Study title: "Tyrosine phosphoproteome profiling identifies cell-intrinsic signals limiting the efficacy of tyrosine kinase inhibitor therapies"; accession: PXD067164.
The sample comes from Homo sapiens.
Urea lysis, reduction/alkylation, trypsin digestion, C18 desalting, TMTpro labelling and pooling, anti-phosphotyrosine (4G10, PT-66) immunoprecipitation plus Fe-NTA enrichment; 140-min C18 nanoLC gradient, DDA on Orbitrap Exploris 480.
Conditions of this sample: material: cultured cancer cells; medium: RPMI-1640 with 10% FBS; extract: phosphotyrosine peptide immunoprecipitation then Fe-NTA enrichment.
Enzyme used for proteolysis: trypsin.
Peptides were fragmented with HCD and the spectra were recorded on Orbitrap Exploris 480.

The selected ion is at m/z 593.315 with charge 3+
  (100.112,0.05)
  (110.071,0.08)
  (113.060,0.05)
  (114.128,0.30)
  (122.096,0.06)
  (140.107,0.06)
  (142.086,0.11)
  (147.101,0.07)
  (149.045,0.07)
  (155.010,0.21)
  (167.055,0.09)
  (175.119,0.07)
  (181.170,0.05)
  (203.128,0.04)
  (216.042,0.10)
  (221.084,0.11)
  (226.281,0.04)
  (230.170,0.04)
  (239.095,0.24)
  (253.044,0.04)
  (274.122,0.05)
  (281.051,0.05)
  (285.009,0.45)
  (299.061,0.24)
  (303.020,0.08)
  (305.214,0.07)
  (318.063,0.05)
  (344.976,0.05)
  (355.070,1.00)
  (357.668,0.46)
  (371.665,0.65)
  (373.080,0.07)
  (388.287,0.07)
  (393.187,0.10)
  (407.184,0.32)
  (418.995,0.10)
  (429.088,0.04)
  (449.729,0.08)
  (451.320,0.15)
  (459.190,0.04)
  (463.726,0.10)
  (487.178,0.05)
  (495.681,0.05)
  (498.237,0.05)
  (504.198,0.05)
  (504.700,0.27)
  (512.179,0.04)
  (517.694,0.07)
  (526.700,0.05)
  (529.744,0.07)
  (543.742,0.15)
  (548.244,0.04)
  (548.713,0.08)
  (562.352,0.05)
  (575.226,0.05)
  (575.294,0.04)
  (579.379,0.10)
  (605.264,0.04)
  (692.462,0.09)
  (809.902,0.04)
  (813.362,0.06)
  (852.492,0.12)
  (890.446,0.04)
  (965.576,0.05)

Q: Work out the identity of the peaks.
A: {"y1 +K[+304.2071]": 451.320, "y2 +Q": 579.379, "y3 +L": 692.462, "y4 +C[+57.0215]": 852.492, "y5 +L": 965.576, "b1 +[+304.2071]-Y[+79.9663]": 548.244, "b2 +G": 605.264, "b3^2 +H": 371.665, "b4 +A": 813.362, "b4^2": 407.184, "b5^2 +L": 463.726, "b6^2 +C[+57.0215]": 543.742, "y2-NH3": 562.352, "immonium H": 110.071, "immonium Y(ph)": 216.042, "tag ion": 305.214}

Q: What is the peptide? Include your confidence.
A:
1) [+304.2071]-Y[+79.9663]GHALC[+57.0215]LQK[+304.2071]: 0.99